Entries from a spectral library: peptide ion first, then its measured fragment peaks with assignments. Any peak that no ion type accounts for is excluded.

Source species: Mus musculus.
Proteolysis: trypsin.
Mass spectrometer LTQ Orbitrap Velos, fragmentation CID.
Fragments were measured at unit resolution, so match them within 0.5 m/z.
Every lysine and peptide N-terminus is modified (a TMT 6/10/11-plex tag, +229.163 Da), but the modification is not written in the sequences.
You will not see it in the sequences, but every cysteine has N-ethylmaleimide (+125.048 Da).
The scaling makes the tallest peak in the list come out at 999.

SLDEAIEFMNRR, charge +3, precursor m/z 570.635
175.2 = 96 <y1>
362.2 = 755 <y5^2+>
426.9 = 107 <y6^2+>
428.2 = 184 <y3-NH3>
430.3 = 114 <b2>
483.6 = 166 <y7^2+>
518.9 = 975 <y8^2+>
545.3 = 987 <b3>
546.3 = 134 <b3 13C>
564.8 = 323 <precursor-H2O^3+>
574.4 = 105 <y9-H2O^2+>
583.4 = 988 <y9^2+>
640.9 = 75 <y10^2+>
674.4 = 642 <b4>
675.3 = 98 <b4 13C>
697.4 = 110 <y11^2+>
706.3 = 545 <y5-NH3>
707.4 = 106 <y5-NH3 13C>
723.3 = 87 <y5>
745.4 = 999 <b5>
746.4 = 159 <b5 13C>
768.4 = 578 <b11^2+>
858.4 = 246 <b6>
987.5 = 455 <b7>
Conf.: 99%